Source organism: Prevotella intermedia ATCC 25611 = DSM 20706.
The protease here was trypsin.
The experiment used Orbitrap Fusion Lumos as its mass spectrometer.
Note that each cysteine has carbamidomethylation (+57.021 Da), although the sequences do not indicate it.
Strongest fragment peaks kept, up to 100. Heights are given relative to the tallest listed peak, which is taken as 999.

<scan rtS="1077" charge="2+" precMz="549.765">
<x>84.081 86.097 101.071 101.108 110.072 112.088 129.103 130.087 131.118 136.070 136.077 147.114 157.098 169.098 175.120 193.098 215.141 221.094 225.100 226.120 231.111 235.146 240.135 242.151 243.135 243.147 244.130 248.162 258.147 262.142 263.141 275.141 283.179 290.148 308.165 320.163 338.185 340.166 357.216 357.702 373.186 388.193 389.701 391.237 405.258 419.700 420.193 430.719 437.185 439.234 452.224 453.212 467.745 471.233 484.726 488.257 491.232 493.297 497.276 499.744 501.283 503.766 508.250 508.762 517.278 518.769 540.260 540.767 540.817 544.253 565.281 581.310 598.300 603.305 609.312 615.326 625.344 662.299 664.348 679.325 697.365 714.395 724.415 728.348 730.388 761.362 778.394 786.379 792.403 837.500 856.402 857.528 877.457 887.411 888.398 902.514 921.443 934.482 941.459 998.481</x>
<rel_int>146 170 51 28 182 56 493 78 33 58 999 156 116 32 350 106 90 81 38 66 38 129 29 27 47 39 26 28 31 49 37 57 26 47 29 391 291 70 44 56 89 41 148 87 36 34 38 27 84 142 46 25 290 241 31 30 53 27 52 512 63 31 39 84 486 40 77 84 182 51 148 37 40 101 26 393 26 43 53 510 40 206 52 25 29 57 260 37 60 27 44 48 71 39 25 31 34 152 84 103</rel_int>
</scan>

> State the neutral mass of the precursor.
That works out to 1097.515 Da: (m/z − 1.00728) × 2.

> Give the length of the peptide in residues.
Its length is 8 residues.

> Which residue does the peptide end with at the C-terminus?
R (arginine).

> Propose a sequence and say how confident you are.
IEQM(+15.99)KDYR
Confidence: secure
Other possibilities: -

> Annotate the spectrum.
84.081 = imm. K-NH3, 86.097 = imm. L/I, 101.071 = imm. Q, 101.108 = imm. K, 112.088 = imm. R-NH3, 136.077 = imm. Y, 175.120 = y1+, 215.141 = a2+, 243.135 = b2+, 338.185 = y2+, 419.700 = y6-H2O++, 420.193 = y6-NH3++, 453.212 = y3+, 540.767 = precursor-H2O++, 581.310 = y4+, 664.348 = y5-CH4SO+, 728.348 = y5+, 761.362 = b6+, 792.403 = y6-CH4SO+, 856.402 = y6+, 921.443 = y7-CH4SO+
Probable second peptide in the scan: VGYVNKM(+15.99)DR [z=2] - 157.098 = b2+, 290.148 = y2+, 320.163 = b3+, 437.185 = y3+, 565.281 = y4+, 679.325 = y5+, 778.394 = y6+, 941.459 = y7+, 998.481 = y8+